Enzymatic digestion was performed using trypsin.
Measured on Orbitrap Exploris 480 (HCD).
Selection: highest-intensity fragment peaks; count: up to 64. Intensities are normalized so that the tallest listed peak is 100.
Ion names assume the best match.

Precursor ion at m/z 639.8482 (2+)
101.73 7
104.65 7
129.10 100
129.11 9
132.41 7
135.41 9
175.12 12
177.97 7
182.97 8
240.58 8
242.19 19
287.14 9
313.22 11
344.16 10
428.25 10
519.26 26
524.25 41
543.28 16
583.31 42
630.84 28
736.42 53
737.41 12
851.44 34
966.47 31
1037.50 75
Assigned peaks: y1 175.12; y6 736.42; y7 851.44; y8 966.47; y9 1037.50; y9++ 519.26; y10++ 583.31; b2 242.19; b3 313.22; b4 428.25; b5 543.28; p-H2O++ 630.84; Imm-R 129.11
Candidate: IKADN(+0.98)GKVYNR (prob. 99%)
Chemical formula: C55H91N17O18; Monoisotopic mass: 1277.6728 Da; Error: +7.1 ppm; Source protein: Adenylyl-sulfate reductase subunit alpha (aprA, A0A4P6HRV0); Protein positions: 440-450; Measured neutral mass: 1277.682 Da; Residues whose order the peaks leave open: G6-N10